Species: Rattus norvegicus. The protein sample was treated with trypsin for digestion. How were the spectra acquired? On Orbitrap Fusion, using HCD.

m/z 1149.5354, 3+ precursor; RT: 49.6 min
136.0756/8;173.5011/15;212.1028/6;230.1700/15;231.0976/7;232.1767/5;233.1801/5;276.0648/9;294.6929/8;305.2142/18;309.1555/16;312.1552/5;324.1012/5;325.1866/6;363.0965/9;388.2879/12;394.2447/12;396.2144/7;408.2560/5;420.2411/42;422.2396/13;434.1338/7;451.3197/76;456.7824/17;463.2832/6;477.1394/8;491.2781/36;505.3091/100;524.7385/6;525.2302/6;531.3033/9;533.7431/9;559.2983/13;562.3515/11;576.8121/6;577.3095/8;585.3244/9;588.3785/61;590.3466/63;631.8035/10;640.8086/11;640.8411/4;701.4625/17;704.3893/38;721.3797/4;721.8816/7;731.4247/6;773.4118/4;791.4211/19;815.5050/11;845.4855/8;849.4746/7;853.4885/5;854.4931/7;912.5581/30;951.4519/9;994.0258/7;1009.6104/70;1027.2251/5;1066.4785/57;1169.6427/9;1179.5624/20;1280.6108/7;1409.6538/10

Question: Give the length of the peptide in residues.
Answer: Peptide length = 25 residues.

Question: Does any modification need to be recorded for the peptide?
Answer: Yes, it bears a TMTpro tag on the N-terminus, carbamidomethylation on C6, carbamidomethylation on C12, carbamidomethylation on C19 and a TMTpro tag on K25.

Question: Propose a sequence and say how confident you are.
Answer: [+304.2071]-DAVNSC[+57.0215]DITEYC[+57.0215]TGDSGQC[+57.0215]PPNLHK[+304.2071]
Confidence: almost certain
Competing matches: none found

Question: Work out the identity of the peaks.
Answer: y1+ = 451.3197, y2+ = 588.3785, y2++ = 294.6929, y3+ = 701.4625, y4+ = 815.5050, y4++ = 408.2560, y5+ = 912.5581, y5++ = 456.7824, y6+ = 1009.6104, y6++ = 505.3091, y7+ = 1169.6427, y7++ = 585.3244, y10++ = 721.3797, b1+ = 420.2411, b2+ = 491.2781, b3+ = 590.3466, b4+ = 704.3893, b5+ = 791.4211, b6+ = 951.4519, b7+ = 1066.4785, b8+ = 1179.5624, b9+ = 1280.6108, b10+ = 1409.6538, y7-NH3++ = 576.8121, y8-NH3++ = 640.8411, b5-H2O+ = 773.4118, a2+ = 463.2832, a3+ = 562.3515, internal PN = 212.1028, internal TE = 231.0976, internal C[+57.0215]D = 276.0648, internal PPN = 309.1555, internal YC[+57.0215] = 324.1012, internal PNL = 325.1866, internal SC[+57.0215]D = 363.0965, internal PPNL = 422.2396, internal C[+57.0215]TGD = 434.1338, internal NSC[+57.0215]D = 477.1394, internal PPNLH = 559.2983, imm(Y) = 136.0756, tag ion = 305.2142, y7-NH3++ isotope = 577.3095, y10++ isotope = 721.8816

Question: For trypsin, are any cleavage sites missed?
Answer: Zero missed sites.

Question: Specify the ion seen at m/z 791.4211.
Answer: m/z 791.4211 corresponds to b5+, i.e. the first 5 residues (DAVNS), charge 1+.

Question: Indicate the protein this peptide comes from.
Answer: ADAM metallopeptidase domain 23 (Adam23, A0A8I6AMQ9), residues 558 to 582; number of other genes with the same peptide: 1.